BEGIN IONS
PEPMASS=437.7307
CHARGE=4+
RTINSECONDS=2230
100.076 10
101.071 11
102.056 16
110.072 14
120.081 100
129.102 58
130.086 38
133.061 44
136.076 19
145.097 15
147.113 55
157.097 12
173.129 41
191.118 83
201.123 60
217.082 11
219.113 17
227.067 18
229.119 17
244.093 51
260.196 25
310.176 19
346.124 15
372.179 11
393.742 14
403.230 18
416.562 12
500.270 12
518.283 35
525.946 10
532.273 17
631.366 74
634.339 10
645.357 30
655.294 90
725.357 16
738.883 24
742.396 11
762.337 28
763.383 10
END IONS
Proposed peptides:
1. ATVDNKDKLEETSGLK [good]
Modified residues: none
Chemical formula: C73H126N20O29
Calculated mass: 1746.9000 Da
Precursor mass error: -3.6 ppm
Intensity explained: 23%
Organism: Homo sapiens
Observed mass: 1746.894 Da
Residues the ladder does not order: A1-T2, D4-N5, K6-L9, E11-G14
Interpreted peaks: y1-H2O 129.102, y1 147.113, y1-NH3 130.086, y2 260.196, y13++ 738.883, E immonium 102.056, a2 145.097, y11+++ 416.562, y6 634.339, y14+++ 525.946, y7 763.383

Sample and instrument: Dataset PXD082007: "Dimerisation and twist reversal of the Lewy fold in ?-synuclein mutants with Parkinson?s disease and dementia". Organism: Homo sapiens. Conditions of this sample: material: brain; extract: sarkosyl-insoluble fraction; clinical group: Parkinson's disease; method: label-free LC-MS/MS, Q Exactive Plus. Protein digestion was performed with trypsin. Ions fragmented via HCD.